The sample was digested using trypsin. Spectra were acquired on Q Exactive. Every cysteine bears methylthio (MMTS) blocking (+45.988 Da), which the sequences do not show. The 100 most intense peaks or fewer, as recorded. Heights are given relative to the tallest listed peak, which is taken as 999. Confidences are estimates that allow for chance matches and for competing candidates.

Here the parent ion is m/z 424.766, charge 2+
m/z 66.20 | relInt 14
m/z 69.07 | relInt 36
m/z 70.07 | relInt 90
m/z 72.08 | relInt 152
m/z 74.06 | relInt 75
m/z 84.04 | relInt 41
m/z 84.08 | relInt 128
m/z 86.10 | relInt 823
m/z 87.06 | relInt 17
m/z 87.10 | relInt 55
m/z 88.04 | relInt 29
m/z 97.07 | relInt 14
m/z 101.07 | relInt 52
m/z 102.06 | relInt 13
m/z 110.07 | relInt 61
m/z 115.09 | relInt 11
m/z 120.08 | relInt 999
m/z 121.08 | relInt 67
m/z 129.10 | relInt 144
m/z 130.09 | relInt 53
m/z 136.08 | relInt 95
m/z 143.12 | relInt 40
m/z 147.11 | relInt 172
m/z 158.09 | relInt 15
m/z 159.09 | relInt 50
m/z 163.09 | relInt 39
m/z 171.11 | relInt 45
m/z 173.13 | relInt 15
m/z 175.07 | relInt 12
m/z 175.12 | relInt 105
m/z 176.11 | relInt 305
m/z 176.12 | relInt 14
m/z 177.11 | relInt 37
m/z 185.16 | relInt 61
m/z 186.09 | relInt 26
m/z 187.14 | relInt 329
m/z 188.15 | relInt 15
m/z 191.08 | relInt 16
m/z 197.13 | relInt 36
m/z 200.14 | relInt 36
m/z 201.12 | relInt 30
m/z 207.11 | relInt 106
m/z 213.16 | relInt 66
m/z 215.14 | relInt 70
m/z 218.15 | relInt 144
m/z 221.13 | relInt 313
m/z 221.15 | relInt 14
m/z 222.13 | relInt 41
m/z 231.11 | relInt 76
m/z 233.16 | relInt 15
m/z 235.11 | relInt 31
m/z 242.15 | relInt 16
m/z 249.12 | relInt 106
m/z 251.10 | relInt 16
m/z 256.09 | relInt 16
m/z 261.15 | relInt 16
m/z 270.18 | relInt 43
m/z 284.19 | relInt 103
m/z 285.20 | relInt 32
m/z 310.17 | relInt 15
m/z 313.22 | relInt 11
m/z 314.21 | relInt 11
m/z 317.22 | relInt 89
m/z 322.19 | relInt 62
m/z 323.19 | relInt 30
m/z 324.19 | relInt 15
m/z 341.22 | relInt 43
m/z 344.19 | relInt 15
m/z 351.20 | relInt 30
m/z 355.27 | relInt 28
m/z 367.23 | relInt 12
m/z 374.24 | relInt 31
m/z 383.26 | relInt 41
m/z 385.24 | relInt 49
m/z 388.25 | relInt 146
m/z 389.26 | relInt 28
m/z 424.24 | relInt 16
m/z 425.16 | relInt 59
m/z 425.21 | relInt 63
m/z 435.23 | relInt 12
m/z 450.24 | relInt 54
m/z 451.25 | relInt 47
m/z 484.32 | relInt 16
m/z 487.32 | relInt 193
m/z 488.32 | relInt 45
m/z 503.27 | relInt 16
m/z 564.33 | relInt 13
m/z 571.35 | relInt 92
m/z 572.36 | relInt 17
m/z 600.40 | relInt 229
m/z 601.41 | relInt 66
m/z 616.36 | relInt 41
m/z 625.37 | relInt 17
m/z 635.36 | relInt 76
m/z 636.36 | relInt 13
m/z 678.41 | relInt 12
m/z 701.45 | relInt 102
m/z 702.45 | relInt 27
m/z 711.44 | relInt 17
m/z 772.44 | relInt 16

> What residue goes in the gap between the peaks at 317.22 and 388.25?
The match is alanine (A): gap 71.03, residue mass 71.04.

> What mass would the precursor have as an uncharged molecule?
847.517 Da. Working: subtract the proton mass 1.00728 from the m/z, then multiply by 2.

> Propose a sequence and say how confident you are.
FTIVAVAK - 99%

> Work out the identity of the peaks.
m/z 147.11: y1
m/z 218.15: y2
m/z 317.22: y3
m/z 388.25: y4
m/z 487.32: y5
m/z 600.40: y6
m/z 701.45: y7
m/z 249.12: b2
m/z 129.10: y1-H2O
m/z 130.09: y1-NH3
m/z 200.14: y2-H2O
m/z 201.12: y2-NH3
m/z 231.11: b2-H2O
m/z 344.19: b3-H2O
m/z 221.13: a2
m/z 143.12: int(VA-CO)
m/z 171.11: int(VA)
m/z 185.16: int(IV-CO)
m/z 187.14: int(TI-CO)
m/z 197.13: int(TI-H2O)
m/z 213.16: int(IV)
m/z 215.14: int(TI)
m/z 242.15: int(AVA)
m/z 270.18: int(VAV)
m/z 284.19: int(IVA)
m/z 314.21: int(TIV)
m/z 341.22: int(VAVA)
m/z 383.26: int(IVAV)
m/z 385.24: int(TIVA)
m/z 72.08: V immonium
m/z 74.06: T immonium
m/z 84.08: K-NH3 immonium
m/z 86.10: L/I immonium
m/z 120.08: F immonium
m/z 87.10: L/I immonium isotope
m/z 121.08: F immonium isotope
m/z 188.15: int(TI-CO) isotope
m/z 222.13: a2 isotope
m/z 285.20: int(IVA) isotope
m/z 389.26: y4 isotope
m/z 488.32: y5 isotope
m/z 601.41: y6 isotope
m/z 702.45: y7 isotope

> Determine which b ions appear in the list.
b2.

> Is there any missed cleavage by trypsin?
None present.

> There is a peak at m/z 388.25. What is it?
Assignment for m/z 388.25: y4, i.e. the last 4 residues (AVAK), charge 1+.

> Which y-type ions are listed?
y1, y2, y3, y4, y5, y6 and y7.